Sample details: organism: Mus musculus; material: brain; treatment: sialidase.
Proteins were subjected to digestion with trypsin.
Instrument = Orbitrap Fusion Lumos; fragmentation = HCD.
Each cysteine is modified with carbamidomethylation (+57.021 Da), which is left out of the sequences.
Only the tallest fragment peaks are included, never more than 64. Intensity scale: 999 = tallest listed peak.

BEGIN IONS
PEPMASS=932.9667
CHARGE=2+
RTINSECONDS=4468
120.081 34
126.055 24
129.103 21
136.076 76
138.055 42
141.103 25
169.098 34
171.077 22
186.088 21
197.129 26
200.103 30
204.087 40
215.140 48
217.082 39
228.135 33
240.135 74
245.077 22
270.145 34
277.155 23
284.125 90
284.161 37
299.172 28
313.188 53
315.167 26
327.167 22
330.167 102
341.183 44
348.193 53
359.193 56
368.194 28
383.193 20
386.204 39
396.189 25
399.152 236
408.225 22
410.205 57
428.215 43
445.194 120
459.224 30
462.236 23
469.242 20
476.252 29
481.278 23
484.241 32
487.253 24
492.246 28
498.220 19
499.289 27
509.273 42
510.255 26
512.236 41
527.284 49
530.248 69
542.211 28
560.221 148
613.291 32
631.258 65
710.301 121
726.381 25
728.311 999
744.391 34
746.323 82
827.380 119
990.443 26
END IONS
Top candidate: GSITSVQAIYVPADDLTD (prob. 60%)
What each peak is: 136.076 -> imm(Y), 141.103 -> int(PA-CO), 169.098 -> int(PA), 197.129 -> int(VP), 200.103 -> int(QA), 215.140 -> int(IT), 217.082 -> y2-H2O+, 228.135 -> int(VQ), 240.135 -> b3-H2O+, 277.155 -> int(IY), 284.125 -> int(PAD), 299.172 -> int(VQA), 313.188 -> int(QAI), 315.167 -> int(SVQ), 330.167 -> y3-H2O+, 341.183 -> b4-H2O+, 348.193 -> int(AIY), 359.193 -> b4+, 383.193 -> int(VPAD), 386.204 -> int(SVQA), 399.152 -> int(PADD), 428.215 -> b5-H2O+, 445.194 -> y4-H2O+, 476.252 -> int(QAIY), 512.236 -> int(PADDL), 527.284 -> b6-H2O+, 560.221 -> y5-H2O+, 631.258 -> y6-H2O+, 726.381 -> b8-H2O+, 728.311 -> y7-H2O+, 744.391 -> b8+, 746.323 -> y7+, 827.380 -> y8-H2O+, 990.443 -> y9-H2O+